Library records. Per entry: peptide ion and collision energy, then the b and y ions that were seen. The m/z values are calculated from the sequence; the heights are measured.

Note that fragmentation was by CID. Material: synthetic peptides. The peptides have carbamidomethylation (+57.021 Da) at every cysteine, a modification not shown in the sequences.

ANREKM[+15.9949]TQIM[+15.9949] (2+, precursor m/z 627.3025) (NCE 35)
<peaks>
279.137 (20.0) <y(2)>
471.231 (20.0) <b(4)>
488.237 (20.0) <b(8)^2>
534.762 (10.0) <y(8)^2>
544.779 (100.0) <b(9)^2>
591.784 (20.0) <y(9)^2>
599.326 (50.0) <b(5)>
746.361 (30.0) <b(6)>
975.468 (50.0) <b(8)>
</peaks>

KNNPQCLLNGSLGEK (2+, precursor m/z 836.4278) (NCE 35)
<peaks>
333.177 (2.0) <y(3)>
357.188 (1.0) <b(3)>
533.293 (1.0) <y(5)>
590.314 (14.0) <y(6)>
613.801 (1.0) <b(11)^2>
658.337 (4.0) <y(12)^2>
698.854 (1.0) <b(13)^2>
704.357 (100.0) <y(7)>
715.359 (2.0) <y(13)^2>
742.330 (2.0) <b(6)>
763.375 (2.0) <b(14)^2>
772.380 (15.0) <y(14)^2>
817.441 (1.0) <y(8)>
855.414 (2.0) <b(7)>
968.498 (8.0) <b(8)>
1139.563 (3.0) <b(10)>
</peaks>

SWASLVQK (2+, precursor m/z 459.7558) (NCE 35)
<peaks>
274.119 (51.5) <b(2)>
275.171 (9.1) <y(2)>
345.156 (9.1) <b(3)>
374.240 (3.0) <y(3)>
432.188 (9.1) <b(4)>
574.356 (18.2) <y(5)>
644.340 (3.0) <b(6)>
645.393 (100.0) <y(6)>
</peaks>